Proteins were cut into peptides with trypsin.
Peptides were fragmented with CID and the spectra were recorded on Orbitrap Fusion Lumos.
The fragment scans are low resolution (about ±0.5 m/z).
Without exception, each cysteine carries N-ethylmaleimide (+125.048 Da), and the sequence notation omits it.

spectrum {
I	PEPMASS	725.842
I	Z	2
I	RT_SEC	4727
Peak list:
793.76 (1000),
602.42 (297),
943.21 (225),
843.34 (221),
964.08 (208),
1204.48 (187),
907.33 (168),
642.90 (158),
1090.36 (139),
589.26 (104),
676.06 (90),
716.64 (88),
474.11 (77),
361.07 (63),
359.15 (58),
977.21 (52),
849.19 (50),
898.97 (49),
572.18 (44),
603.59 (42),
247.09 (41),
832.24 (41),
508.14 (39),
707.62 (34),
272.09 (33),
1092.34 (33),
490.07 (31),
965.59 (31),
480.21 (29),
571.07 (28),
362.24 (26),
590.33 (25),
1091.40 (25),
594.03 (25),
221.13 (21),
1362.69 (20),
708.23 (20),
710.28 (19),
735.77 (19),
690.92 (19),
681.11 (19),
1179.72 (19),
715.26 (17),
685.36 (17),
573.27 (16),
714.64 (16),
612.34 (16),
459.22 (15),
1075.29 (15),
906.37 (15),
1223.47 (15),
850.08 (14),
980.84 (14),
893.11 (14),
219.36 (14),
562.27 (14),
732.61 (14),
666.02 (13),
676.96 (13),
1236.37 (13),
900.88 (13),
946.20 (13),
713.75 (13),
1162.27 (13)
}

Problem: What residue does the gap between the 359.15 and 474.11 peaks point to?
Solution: Spacing 114.96 -> aspartate (D), residue mass 115.03.

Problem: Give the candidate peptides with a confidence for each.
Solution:
1. VFNFCIQDSPR | 99%

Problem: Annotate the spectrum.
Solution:
272.09,y2
359.15,y3
474.11,y4
943.21,y7
1090.36,y8
1204.48,y9
676.06,y10 2+
247.09,b2
361.07,b3
508.14,b4
849.19,b6
977.21,b7
1092.34,b8
490.07,b4-H2O
832.24,b6-NH3
480.21,a4
602.42,y5 or y9 2+
716.64,precursor-H2O 2+
850.08,b6 isotope
1091.40,y8 isotope

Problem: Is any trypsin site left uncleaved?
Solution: No, none.

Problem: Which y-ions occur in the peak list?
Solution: y2, y3, y4, y7, y8, y9 and y10.

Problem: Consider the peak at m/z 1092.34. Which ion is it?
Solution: Peak at m/z 1092.34, assigned b8: the first 8 residues (VFNFCIQD), charge 1+.